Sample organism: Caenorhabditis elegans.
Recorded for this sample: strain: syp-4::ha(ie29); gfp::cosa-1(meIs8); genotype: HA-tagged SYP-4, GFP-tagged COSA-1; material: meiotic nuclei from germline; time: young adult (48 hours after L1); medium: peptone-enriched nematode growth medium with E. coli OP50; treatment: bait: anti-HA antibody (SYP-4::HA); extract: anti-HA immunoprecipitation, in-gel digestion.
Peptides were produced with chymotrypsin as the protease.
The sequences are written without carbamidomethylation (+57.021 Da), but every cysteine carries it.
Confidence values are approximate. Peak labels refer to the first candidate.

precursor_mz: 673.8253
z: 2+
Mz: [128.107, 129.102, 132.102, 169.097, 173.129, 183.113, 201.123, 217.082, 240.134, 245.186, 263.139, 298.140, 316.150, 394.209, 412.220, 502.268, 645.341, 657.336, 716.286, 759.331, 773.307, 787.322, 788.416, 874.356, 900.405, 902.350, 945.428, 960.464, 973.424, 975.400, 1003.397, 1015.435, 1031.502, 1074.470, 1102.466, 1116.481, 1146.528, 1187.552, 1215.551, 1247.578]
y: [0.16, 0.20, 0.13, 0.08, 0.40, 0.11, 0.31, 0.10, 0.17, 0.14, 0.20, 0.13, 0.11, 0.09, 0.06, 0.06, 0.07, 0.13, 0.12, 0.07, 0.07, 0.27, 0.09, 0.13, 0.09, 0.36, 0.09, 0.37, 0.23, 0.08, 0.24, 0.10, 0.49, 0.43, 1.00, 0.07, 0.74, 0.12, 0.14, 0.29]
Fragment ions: y1 +L = 132.10, y2 +L = 245.19, y6 = 788.42, y8 +GD = 960.46, y9 +A = 1031.50, y10 +D = 1146.53, y11 +T = 1247.58, b2 +VT = 201.12, b3 +D = 316.15, b9 = 973.42, b10 +E = 1102.47, b11 +L = 1215.55, b2-H2O = 183.11, b3-H2O = 298.14, a2 = 173.13, a9 = 945.43, a10 = 1074.47, a11 = 1187.55, internal-TD = 217.08
Possible identities: {"VTDAGDREEELL": "confident, 99%"}
Molecular formula: C55H91N15O24
Monoisotopic mass: 1345.6361 Da
Precursor error: -0.1 ppm
Matched intensity: 66%
Bonds covered: 8 of 11
From protein: Zinc transporter ZIP8 (zipt-15, U4PS08)
Neutral mass: 1345.636 Da
Order taken from the database: G5-D6, R7-E9